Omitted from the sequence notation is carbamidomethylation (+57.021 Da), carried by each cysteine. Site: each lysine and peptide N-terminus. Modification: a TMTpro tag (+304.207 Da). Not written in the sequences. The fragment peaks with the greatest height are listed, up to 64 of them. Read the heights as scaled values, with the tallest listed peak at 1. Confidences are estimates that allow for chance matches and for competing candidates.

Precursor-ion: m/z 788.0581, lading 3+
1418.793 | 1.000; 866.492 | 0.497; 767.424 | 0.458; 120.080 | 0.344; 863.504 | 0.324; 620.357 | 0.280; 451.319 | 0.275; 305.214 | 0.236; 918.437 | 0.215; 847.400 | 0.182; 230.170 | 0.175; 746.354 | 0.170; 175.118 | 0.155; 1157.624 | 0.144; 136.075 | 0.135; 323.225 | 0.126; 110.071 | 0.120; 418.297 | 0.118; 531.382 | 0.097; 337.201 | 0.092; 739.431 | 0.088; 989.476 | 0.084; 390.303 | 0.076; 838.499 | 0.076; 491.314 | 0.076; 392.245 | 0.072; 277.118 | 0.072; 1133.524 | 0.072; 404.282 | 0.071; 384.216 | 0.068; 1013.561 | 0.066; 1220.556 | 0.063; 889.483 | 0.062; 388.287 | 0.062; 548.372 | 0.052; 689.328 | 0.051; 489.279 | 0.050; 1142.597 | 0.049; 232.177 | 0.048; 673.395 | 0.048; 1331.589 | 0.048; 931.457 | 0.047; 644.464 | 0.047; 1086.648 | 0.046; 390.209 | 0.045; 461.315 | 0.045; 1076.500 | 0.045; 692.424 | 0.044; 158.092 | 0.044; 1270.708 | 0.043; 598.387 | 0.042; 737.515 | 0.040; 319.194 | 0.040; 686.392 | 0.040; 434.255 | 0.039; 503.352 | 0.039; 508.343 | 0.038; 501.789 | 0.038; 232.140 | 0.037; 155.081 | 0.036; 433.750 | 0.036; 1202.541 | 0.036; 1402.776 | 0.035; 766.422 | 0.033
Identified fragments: 175.118 -> y1 +R; 232.140 -> y2 +G; 390.209 -> y4 +AS; 689.328 -> y7 +GNQ; 746.354 -> y8 +G; 847.400 -> y9 +T; 918.437 -> y10 +A; 989.476 -> y11 +A; 1076.500 -> y12 +S; 1133.524 -> y13 +G; 1220.556 -> y14 +S; 392.245 -> b1 +S; 491.314 -> b2 +V; 620.357 -> b3 +E; 767.424 -> b4 +F; 866.492 -> b5 +V; 1013.561 -> b6 +F; 1142.597 -> b7 +E; 158.092 -> y1-17; 1202.541 -> y14-18; 1331.589 -> y15-18; 739.431 -> a4; 838.499 -> a5; 277.118 -> internal EF; 120.080 -> imm. F; 305.214 -> cleaved tag
Proposed peptide: SVEFVFESGSAATGGNQASGR
Assignment confidence: very high, 99%
Chemical formula: C94[13C]7H157N27[15N]2O36; Mass error: +0.1 ppm; Intensity explained: 48%; Bonds covered: 17 of 20; Organism: Mus musculus; Neutral mass: 2361.152 Da; Peptide ends: one end was not made by the enzyme; Order not fixed by the main ion series: G15-Q17, A18-S19

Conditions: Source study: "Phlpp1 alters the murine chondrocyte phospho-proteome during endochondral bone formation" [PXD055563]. Origin (species): Mus musculus. Recorded for this sample: material: chondrocytes; extract: total protein (unenriched); fraction: 02. The protease used was trypsin. Instrument for these spectra: Orbitrap Fusion Lumos.